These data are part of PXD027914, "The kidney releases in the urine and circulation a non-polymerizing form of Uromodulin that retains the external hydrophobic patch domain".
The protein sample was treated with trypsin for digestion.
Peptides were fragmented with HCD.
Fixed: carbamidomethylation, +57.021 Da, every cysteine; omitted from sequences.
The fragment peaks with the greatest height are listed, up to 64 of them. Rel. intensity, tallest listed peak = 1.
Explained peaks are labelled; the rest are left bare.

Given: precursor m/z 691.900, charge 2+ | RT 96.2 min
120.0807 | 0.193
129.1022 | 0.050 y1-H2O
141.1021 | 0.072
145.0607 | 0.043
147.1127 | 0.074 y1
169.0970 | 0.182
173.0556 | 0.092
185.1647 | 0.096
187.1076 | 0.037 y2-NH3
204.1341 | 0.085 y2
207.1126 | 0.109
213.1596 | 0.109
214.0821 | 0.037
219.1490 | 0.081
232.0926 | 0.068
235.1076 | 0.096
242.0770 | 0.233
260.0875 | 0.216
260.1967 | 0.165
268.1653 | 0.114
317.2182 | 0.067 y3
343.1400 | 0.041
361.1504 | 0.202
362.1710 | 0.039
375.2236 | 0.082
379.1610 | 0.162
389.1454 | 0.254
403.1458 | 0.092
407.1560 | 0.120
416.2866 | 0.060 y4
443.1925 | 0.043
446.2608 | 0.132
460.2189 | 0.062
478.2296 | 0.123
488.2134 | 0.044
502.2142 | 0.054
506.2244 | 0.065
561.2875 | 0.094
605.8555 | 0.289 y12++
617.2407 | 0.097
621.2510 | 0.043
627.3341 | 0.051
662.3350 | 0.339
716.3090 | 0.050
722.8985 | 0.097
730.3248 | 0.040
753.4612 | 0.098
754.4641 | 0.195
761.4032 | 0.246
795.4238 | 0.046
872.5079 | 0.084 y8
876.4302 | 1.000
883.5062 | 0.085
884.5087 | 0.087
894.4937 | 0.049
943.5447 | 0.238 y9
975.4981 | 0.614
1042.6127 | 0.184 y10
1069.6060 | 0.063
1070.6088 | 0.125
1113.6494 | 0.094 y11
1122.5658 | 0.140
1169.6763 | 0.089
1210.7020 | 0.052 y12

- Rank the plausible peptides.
  ATPAVADDLIVIGK - firm, 99%

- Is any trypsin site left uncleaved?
  None were missed.

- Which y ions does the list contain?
  y1, y2, y3, y4, y8, y9, y10, y11 and y12.